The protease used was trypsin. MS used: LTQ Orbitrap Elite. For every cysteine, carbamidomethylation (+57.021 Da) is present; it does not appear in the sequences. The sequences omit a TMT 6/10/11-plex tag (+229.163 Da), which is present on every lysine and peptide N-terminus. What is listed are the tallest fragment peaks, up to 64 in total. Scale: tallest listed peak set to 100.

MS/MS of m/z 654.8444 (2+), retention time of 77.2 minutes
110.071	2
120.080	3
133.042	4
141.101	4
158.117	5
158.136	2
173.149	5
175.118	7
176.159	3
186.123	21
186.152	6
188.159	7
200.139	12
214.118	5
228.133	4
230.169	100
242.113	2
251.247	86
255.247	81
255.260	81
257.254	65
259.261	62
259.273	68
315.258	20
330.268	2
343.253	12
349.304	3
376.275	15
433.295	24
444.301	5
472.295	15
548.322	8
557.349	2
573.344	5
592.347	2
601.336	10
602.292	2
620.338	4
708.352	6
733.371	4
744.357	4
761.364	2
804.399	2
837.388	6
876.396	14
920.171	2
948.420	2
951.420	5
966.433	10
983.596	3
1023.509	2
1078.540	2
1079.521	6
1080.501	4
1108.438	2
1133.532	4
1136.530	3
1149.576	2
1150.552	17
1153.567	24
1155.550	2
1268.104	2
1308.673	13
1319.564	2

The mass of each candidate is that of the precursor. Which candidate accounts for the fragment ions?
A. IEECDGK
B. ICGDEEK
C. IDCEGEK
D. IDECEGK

Option A: IEECDGK.

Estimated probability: 0.99
Assignments:
| m/z | ion |
|---|---|
| 376.28 | y(1) |
| 433.30 | y(2) |
| 548.32 | y(3) |
| 708.35 | y(4) |
| 837.39 | y(5) |
| 966.43 | y(6) |
| 343.25 | b(1) |
| 472.30 | b(2) |
| 601.34 | b(3) |
| 761.36 | b(4) |
| 876.40 | b(5) |
| 948.42 | y(6)-H2O |
| 315.26 | a(1) |
| 444.30 | a(2) |
| 573.34 | a(3) |
| 733.37 | a(4) |
| 1308.67 | parent |
| 133.04 | immonium C(cam) |
| 230.17 | cleaved tag |